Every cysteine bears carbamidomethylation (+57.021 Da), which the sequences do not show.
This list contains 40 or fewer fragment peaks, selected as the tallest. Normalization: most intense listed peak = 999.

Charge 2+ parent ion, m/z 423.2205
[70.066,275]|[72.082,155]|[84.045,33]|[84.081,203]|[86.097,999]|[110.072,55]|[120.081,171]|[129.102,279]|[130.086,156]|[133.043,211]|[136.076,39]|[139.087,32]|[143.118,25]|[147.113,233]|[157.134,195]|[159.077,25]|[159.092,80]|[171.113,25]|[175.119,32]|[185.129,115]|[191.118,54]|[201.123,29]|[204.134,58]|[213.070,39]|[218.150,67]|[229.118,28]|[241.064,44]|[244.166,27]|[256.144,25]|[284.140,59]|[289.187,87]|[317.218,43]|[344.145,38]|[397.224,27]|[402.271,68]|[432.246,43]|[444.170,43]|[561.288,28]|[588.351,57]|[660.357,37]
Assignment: CPWLAAK [very strong]
Formula: C39H60N10O9S | Precursor error: -0.1 ppm | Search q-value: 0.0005 | Neutral mass: 844.426 Da | Order not fixed by the main ion series: C1-P2
Labelled peaks:
m/z 70.066: immonium P
m/z 84.081: immonium K-NH3
m/z 86.097: immonium L/I
m/z 129.102: y1-H2O
m/z 130.086: y1-NH3
m/z 133.043: a1
m/z 147.113: y1
m/z 157.134: internal LA-CO
m/z 159.092: immonium W
m/z 185.129: internal LA
m/z 201.123: y2-NH3
m/z 218.150: y2
m/z 256.144: internal PW-CO
m/z 284.140: internal PW
m/z 289.187: y3
m/z 397.224: internal PWL
m/z 402.271: y4
m/z 444.170: b3
m/z 588.351: y5

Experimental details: Peptides were produced with trypsin as the protease. Analysis was carried out on Q Exactive.